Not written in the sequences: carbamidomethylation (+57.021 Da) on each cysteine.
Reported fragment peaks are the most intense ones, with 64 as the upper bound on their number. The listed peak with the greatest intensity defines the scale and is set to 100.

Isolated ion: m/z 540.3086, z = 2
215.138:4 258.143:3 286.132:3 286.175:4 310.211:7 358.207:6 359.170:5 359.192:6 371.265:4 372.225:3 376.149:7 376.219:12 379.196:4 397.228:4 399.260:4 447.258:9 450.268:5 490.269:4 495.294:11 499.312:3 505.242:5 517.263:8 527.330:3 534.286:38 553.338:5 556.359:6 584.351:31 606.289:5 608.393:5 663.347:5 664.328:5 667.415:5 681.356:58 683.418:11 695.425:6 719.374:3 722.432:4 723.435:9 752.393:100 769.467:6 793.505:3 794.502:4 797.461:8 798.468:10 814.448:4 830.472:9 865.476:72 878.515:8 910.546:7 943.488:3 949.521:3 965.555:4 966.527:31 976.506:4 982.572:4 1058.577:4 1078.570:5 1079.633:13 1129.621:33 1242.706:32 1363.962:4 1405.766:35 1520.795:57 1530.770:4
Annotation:
y3: 376.219
y4: 447.258
y5: 534.286
y6: 681.356
y7: 752.393
y8: 865.476
y9: 966.527
b2: 215.138
b4: 399.260
y3-H2O: 358.207
y3-NH3: 359.192
y5-NH3: 517.263
y6-H2O: 663.347
y6-NH3: 664.328
b3-H2O: 310.211
b8-H2O: 814.448
a4: 371.265
internal TLA: 286.175
First choice: LTLAFSAQTK - 0.99
Mods: none
Elemental formula: C49H82N12O15
Error: +0.4 ppm
Protein: Protein diaphanous homolog 1 (Diaph1, O08808)
Location: 798-807
Measured neutral mass: 1078.603 Da

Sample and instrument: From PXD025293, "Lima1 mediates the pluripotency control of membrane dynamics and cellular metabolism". Organism(s): Mus musculus. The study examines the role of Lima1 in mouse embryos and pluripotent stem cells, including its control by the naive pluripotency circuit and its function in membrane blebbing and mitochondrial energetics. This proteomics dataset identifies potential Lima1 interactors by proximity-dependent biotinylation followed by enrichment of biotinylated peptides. The sample: treatment: proximity-dependent biotinylation of Lima1 interactors; extract: anti-biotin antibody enrichment of biotinylated peptides. Digest: trypsin. The instrument in this experiment was timsTOF Pro. Note that fragments of known charge are reported as if singly charged.